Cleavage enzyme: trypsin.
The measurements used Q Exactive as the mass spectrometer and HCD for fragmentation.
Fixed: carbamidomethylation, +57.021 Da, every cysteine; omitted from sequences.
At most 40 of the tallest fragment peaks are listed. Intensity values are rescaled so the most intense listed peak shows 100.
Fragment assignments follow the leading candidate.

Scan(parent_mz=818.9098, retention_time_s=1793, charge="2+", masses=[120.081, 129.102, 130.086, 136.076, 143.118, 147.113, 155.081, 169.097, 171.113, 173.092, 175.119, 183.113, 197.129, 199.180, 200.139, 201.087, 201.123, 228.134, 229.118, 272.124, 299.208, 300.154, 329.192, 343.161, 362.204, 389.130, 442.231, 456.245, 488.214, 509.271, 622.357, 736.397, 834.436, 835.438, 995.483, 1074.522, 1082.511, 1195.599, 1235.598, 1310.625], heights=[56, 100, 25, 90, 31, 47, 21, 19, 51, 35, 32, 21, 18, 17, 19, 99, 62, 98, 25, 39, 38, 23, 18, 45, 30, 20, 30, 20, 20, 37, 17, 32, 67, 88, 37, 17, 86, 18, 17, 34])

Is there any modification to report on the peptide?
No modification to report.

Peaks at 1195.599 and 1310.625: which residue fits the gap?
That is a gap of 115.026, so it matches aspartate (D) (residue mass 115.027).

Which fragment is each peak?
y1 +K = 147.113, y4 +GSA = 362.204, y5 +F = 509.271, y6 +L = 622.357, y8 +GG = 736.397, y11 +GSD = 995.483, y12 +S = 1082.511, y13 +I = 1195.599, y14 +D = 1310.625, b2 +VA = 171.113, b3 +G = 228.134, b5 +VD = 442.231, y1-H2O = 129.102, y1-NH3 = 130.086, y2-NH3 = 201.123, a2 = 143.118, a3 = 200.139, internal DI = 229.118, internal GVD = 272.124, internal AGVD = 343.161, F immonium = 120.081

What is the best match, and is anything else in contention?
1. VAGVDISGSDGGLFGSAK | very likely